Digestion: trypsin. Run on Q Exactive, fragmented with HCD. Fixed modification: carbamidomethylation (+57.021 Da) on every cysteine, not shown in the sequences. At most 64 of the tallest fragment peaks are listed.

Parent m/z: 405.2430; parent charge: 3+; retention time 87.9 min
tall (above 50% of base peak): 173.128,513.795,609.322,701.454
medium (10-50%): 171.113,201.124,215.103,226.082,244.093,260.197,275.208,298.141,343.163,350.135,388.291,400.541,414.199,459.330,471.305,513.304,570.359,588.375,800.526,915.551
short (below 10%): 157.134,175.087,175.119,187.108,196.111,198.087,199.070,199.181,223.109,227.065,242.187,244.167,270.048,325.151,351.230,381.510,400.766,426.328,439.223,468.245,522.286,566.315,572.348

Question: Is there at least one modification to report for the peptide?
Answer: No, nothing to report.

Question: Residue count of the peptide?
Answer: Number of residues: 11.

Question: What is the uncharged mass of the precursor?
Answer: 1212.707 Da. Working: subtract the proton mass 1.00728 from the m/z, then multiply by 3.

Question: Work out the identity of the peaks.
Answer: 609.322 -> b_6-NH3; 513.795 -> y_9-NH3²⁺; 701.454 -> y_6; 588.375 -> y_5; 171.113 -> b_2; 244.093 -> internal QD; 459.330 -> y_4; 513.304 -> y_9-H2O²⁺; 915.551 -> y_8; 800.526 -> y_7; 275.208 -> y_2; 414.199 -> b_4; 215.103 -> internal DV; 570.359 -> y_5-H2O; 388.291 -> y_3; 343.163 -> internal VQD; 187.108 -> internal DV-CO; 400.766 -> y_7²⁺; 242.187 -> internal LK; 351.230 -> y_6²⁺

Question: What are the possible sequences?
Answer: AVQDVIEALKK
Confidence: very high, 99%
Other contenders: none close

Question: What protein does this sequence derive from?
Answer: Iron-sulfur cluster carrier protein (mrp, O66946), residues 2 to 12.

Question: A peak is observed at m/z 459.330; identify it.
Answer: m/z 459.330 = y_4; the last 4 residues (ALKK), charge 1+.